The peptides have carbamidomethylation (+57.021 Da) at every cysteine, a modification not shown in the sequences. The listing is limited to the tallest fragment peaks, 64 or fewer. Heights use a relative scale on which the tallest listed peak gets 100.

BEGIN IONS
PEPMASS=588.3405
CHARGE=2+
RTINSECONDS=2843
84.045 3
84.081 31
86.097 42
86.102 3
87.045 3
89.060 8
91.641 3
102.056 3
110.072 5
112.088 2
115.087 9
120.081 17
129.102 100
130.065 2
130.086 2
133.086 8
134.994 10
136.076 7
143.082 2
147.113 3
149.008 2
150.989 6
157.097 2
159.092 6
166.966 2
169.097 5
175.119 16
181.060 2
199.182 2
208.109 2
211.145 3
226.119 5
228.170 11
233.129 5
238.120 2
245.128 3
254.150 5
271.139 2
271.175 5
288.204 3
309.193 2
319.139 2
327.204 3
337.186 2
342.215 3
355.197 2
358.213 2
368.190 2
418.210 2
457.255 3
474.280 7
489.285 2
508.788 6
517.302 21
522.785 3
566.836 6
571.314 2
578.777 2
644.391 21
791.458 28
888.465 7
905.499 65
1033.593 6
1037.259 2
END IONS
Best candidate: [Carbamyl]-VKNFGIWLR (fair, 80%)
What each peak is: 84.081 is imm. K-NH3, 86.097 is imm. L/I, 112.088 is imm. R-NH3, 115.087 is a1+, 120.081 is imm. F, 143.082 is b1+, 159.092 is imm. W, 175.119 is y1+, 254.150 is b2-NH3+, 271.175 is b2+, 288.204 is y2+, 319.139 is internal NFG, 368.190 is b3-NH3+, 457.255 is y3-NH3+, 474.280 is y3+, 508.788 is y8-NH3++, 517.302 is y8++, 644.391 is y5+, 791.458 is y6+, 888.465 is b7+, 905.499 is y7+, 1033.593 is y8+

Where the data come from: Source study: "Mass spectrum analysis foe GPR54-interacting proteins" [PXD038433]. This sample is of Mus musculus origin. The sample: strain: RAW264.7; material: macrophage cell line whole-cell lysate; time: 20 minutes; extract: anti-Gpr54 immunoprecipitation, on-bead tryptic digest. Proteins were digested with trypsin. Acquisition details: instrument Q Exactive, fragmentation HCD.